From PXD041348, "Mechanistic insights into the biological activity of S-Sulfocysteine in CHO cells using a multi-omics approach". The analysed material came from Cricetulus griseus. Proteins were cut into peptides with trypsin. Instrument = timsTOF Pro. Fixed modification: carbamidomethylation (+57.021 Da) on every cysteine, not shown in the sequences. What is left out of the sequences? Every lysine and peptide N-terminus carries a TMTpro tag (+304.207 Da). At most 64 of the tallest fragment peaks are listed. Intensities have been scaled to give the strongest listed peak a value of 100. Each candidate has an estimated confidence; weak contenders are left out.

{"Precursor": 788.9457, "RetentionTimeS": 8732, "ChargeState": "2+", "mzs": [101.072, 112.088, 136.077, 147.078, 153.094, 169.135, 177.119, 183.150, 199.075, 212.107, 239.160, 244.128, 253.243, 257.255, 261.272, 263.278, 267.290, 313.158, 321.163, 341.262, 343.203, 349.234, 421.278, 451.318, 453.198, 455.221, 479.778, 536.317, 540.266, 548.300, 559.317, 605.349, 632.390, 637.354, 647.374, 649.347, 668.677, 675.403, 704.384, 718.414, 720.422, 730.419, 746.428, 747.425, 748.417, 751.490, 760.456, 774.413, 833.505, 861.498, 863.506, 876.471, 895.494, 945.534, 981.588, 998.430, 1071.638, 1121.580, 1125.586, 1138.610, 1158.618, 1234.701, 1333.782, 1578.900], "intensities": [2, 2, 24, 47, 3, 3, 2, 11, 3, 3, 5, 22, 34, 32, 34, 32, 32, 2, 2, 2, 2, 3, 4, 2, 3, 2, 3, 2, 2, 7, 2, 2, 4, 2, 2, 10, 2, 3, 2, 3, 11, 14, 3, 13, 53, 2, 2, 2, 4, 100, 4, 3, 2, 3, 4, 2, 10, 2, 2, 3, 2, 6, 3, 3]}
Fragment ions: 147.078 [y1 +Q]; 244.128 [y2 +P]; 343.203 [y3 +V]; 548.300 [b3 +AGD]; 649.347 [b4 +T]; 748.417 [b5 +V]; 861.498 [b6 +I]; 1071.638 [b8 +PL]; 1234.701 [b9 +Y]; 1333.782 [b10 +V]; 720.422 [a5]; 833.505 [a6]; 101.072 [immonium Q]; 136.077 [immonium Y]
Ranked matches:
- AGDTVIPLYVPQ (prob. 0.99)
Modified residues: only the fixed ones; Chemical formula: C67[13C]7H118N14[15N]2O21; Precursor mass error: -4.1 ppm; Explained intensity: 49%; Bonds covered: 8 of 11; Peptide ends: one end was not made by the enzyme